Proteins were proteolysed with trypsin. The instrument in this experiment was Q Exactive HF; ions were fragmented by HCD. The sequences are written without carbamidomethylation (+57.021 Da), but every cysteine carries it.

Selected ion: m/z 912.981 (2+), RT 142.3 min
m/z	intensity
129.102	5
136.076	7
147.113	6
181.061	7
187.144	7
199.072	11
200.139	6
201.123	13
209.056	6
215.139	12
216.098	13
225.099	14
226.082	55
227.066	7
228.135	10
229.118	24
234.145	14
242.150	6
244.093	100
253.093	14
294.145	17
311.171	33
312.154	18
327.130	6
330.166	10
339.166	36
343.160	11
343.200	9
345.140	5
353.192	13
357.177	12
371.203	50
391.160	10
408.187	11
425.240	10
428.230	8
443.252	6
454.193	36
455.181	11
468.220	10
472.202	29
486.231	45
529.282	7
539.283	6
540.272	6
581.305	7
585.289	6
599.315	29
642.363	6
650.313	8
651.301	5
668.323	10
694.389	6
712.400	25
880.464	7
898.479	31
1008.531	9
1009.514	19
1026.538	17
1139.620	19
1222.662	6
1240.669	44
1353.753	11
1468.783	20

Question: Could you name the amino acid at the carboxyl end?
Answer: Lysine (K)

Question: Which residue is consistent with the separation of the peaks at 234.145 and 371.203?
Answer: The spacing comes out at 137.058. That corresponds to histidine (H), residue mass 137.059.

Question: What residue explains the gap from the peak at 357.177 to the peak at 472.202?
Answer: A residue mass of 115.027, that of aspartate (D), matches the observed gap of 115.025.

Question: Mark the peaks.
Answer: y1-H2O = 129.102, y1 = 147.113, internal IT-CO = 187.144, internal NI-CO = 200.139, internal ID-CO = 201.123, internal IT = 215.139, a2 = 216.098, internal HS = 225.099, b2-H2O = 226.082, b2-NH3 = 227.066, internal NI = 228.135, internal ID = 229.118, y2 = 234.145, internal LQ = 242.150, b2 = 244.093, internal DH = 253.093, internal DIT-H2O = 312.154, internal DIT = 330.166, b3-H2O = 339.166, internal NID = 343.160, internal TLQ = 343.200, y3-H2O = 353.192, b3 = 357.177, y3 = 371.203, internal LQW = 428.230, internal IDIT = 443.252, b4-H2O = 454.193, b4-NH3 = 455.181, y4-H2O = 468.220, b4 = 472.202, y4 = 486.231, y5-H2O = 581.305, b5 = 585.289, y5 = 599.315, b6-H2O = 668.323, y6-H2O = 694.389, y6 = 712.400, y7-H2O = 880.464, y7 = 898.479, y8-H2O = 1008.531, y8-NH3 = 1009.514, y8 = 1026.538, y9 = 1139.620, y10-H2O = 1222.662, y10 = 1240.669, y11 = 1353.753, y12 = 1468.783

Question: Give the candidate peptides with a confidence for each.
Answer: ENIDITLQWLIDHSK [very strong, 99%]

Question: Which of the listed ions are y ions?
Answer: y1, y2, y3, y4, y5, y6, y7, y8, y9, y10, y11 and y12.

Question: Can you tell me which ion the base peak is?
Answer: Assignment for m/z 244.093: b2, i.e. the first 2 residues (EN), charge 1+.

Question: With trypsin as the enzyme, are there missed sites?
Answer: No missed sites.